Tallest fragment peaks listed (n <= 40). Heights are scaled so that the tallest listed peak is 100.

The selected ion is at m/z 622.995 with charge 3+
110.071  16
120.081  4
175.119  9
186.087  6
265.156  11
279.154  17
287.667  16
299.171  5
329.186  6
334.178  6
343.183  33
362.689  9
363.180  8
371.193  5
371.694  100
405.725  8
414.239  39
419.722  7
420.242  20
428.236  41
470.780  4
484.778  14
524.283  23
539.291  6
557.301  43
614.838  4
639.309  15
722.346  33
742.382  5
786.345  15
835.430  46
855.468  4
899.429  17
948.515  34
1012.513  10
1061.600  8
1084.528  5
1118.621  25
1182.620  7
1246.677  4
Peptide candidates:
#1 [+304.2071]-N[+0.9840]HQGLLLM[+15.9949]DTTFR (confidence 99%)
Mods: a TMTpro tag on the N-terminus, deamidation on N1 and oxidation on M8
Molecular formula: C75[13C]7H132N20[15N]2O25S
Calculated mass: 1865.9630 Da
Bond coverage: 10 of 12
What each peak is:
immonium H 110.071
immonium F 120.081
y1 175.119
int. QG 186.087
b2++ 279.154
int. QGL 299.171
b3-H2O++ 334.178
b3++ 343.183
b4-H2O++ 362.689
b4-NH3++ 363.180
b4++ 371.694
b5-NH3++ 419.722
b1 420.242
b5++ 428.236
b6++ 484.778
y4 524.283
b2-H2O 539.291
b2 557.301
b8++ 614.838
y5 639.309
y6-CH4SO 722.346
b4 742.382
y6 786.345
y7-CH4SO 835.430
b5 855.468
y7 899.429
y8-CH4SO 948.515
y8 1012.513
y9-CH4SO 1061.600
y10-CH4SO 1118.621
y10 1182.620
y11-CH4SO 1246.677

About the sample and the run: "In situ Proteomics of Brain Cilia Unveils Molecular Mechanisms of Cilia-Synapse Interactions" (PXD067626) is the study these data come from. Species: Mus musculus. The sample: extract: streptavidin-enriched biotinylated proteins; fraction: fraction 4. Digestion was done with trypsin. Peptides were fragmented with HCD.